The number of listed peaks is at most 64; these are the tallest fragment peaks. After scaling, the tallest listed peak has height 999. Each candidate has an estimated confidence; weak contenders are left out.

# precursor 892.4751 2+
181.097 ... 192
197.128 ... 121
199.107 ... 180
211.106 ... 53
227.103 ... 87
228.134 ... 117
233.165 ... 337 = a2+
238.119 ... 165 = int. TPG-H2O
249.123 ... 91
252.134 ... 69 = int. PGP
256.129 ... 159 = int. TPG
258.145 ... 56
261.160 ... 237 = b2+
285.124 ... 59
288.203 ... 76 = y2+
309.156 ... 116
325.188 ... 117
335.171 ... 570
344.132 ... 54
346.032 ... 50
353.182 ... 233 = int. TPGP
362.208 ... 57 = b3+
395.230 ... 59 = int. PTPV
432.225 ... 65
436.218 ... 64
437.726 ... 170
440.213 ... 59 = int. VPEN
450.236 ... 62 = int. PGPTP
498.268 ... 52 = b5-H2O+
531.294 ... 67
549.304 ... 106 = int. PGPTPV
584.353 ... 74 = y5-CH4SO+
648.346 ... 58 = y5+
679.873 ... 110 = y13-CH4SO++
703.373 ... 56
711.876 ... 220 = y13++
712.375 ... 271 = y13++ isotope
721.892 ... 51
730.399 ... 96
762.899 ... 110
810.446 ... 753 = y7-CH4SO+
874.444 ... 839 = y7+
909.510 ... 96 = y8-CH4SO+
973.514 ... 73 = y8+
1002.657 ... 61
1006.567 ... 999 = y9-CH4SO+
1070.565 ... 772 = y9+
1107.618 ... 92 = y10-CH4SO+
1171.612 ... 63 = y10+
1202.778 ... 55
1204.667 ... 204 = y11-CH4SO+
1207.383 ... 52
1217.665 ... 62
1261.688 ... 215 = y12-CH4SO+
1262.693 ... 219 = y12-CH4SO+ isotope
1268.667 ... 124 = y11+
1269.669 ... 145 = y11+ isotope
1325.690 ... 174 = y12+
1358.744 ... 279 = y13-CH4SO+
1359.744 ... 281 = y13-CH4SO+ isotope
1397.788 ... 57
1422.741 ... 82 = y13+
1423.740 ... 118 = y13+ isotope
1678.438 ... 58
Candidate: LFTPGPTPVPENVM[Oxidation]LR
Confidence: 99%
PTMs: oxidation on M14
Molecular formula: C81H130N20O23S
Share of listed intensity explained: 73%
Bonds covered: 10 of 15
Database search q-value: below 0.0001
Neutral mass: 1782.936 Da
Residues the ladder does not order: L1-F2, P10-E11, N12-M14, L15-R16

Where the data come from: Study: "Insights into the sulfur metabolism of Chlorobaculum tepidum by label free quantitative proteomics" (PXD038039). Material from Chlorobaculum tepidum TLS was analysed. Recorded for this sample: material: whole cell lysate; time: 40 hours post incubation. The sample was digested using trypsin. Fragmentation: HCD.